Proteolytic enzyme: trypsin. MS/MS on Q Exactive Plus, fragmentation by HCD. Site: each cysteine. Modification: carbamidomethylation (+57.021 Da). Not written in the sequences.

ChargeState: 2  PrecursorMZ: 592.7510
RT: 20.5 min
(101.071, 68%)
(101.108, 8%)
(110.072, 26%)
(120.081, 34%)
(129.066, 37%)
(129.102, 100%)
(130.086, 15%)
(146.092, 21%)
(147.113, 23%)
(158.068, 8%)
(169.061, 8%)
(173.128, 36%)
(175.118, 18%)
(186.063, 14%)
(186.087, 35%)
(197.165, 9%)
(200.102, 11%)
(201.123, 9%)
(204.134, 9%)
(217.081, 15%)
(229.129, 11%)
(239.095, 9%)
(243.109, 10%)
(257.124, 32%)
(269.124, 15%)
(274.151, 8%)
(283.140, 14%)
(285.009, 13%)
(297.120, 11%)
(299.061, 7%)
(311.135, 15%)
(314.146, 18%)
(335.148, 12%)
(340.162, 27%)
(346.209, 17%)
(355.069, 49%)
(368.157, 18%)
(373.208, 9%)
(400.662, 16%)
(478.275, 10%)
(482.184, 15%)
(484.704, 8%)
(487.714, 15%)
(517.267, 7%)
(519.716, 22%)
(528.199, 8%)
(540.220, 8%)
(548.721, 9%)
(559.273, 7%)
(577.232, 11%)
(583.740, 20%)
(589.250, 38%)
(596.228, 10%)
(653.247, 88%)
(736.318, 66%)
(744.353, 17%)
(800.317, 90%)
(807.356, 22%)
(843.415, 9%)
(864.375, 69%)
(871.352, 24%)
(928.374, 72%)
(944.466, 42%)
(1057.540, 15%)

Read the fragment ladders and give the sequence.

The neutral mass calculated from the precursor m/z 592.7510 and charge 2+ is 1183.487 Da.

y-ion ladder, read starting at the C-terminus, from H2O plus a proton (19.018):
y1 175.118: +156.100 = R
y2 335.148: +160.030 = C(+57.02)
y3 482.184: +147.036 = M(+15.99)
y4 596.228: +114.044 = N
y5 653.247: +57.019 = G
y6 800.317: +147.070 = F
y7 871.352: +71.035 = A
y8 928.374: +57.022 = G
MH+ exceeds the last y ion by 256.12, corresponding to tentatively Q + Q

b ladder from the N-terminus, baseline proton = 1.007:
b 129.066: +128.059 = possibly Q, or A + G
b 257.124: +128.058 = Q
b 314.146: +57.022 = G

What the steps support is (128.059 Da)QGAFGNM[+15.9949]CR; they leave the rest open.

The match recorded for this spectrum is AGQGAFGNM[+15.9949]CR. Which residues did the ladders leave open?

AG accounts for the 128.059 gap (calc. 128.059).
Total: 1183.486 Da calculated, 1183.487 Da from the precursor.

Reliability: 0.99
Interpreted peaks:
y1	175.118
y2	335.148
y3	482.184
y4	596.228
y5	653.247
y6	800.317
y6(2+)	400.662
y7	871.352
y8	928.374
b2	129.066
b3	257.124
b4	314.146
y5-64	589.250
y6-64	736.318
y7-64	807.356
y8-64	864.375
y10-17(2+)	548.721
b4-17	297.120
b5-17	368.157
a2	101.071
a3	229.129
parent-18(2+)	583.740
internal-GQG	243.109
F immonium	120.081
Further peaks fit a co-eluting peptide: KITVGQGPEEK/2 at m/z 593.33, with y1 147.113, y5 559.273, y7 744.353, y8 843.415, y9 944.466